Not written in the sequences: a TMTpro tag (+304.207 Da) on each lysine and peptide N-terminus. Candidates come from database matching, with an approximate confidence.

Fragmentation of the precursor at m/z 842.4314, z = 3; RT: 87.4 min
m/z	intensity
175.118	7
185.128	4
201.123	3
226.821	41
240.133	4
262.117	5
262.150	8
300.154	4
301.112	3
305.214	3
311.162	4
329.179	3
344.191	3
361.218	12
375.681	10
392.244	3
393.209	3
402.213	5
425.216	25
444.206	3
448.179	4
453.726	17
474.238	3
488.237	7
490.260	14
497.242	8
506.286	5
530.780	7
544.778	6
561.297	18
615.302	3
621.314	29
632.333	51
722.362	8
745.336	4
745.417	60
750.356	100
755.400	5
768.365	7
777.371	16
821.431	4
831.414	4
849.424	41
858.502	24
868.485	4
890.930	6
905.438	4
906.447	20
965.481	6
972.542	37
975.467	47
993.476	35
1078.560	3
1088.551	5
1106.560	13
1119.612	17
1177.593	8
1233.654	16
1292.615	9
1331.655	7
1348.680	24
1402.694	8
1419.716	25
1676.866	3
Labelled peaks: {"y1": 175.118, "y2": 262.150, "y3": 361.218, "y4": 490.260, "y5": 561.297, "y6": 632.333, "y7": 745.417, "y8": 858.502, "y9": 972.542, "y10": 1119.612, "y11": 1233.654, "y12": 1348.680, "y13": 1419.716, "y16": 1676.866, "b1": 392.244, "b2": 506.286, "b3": 621.314, "b4": 750.356, "b5": 849.424, "b6": 906.447, "b7": 993.476, "b8": 1106.560, "b9": 1177.593, "b10": 1292.615, "y3-NH3": 344.191, "y6-NH3": 615.302, "y12-NH3": 1331.655, "y13-NH3": 1402.694, "b5-H2O": 831.414, "b7-H2O": 975.467, "b8-H2O": 1088.551, "a4": 722.362, "a5": 821.431, "a7": 965.481, "a8": 1078.560, "int LA": 185.128, "int SL": 201.123, "int NF": 262.117, "int LAD": 300.154, "int ADN": 301.112, "int GSLA": 329.179, "int ADNF": 448.179, "tag ion": 305.214}
Possible sequences:
  SNDEVGSLADNFNIIAAEVSR [99%]
Mods: only the fixed ones; Elemental formula: C101[13C]7H174N28[15N]2O39; Bond coverage: 20 of 20; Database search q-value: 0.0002; Source protein: Sigma factor sigB regulation protein rsbU (rsbU, Q6MKI6); Protein positions: 330-350; Observed mass: 2524.272 Da

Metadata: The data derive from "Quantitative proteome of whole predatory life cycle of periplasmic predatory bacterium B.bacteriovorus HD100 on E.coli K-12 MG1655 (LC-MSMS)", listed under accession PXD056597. Organism(s): Bdellovibrio bacteriovorus HD100. Experimental condition: strain: HD100 and K-12 MG1655; material: cell pellet; genotype: wild type; medium: Ca/HEPES buffer. Digestion enzyme: trypsin. The mass spectrometer used for acquisition was Orbitrap Fusion Lumos.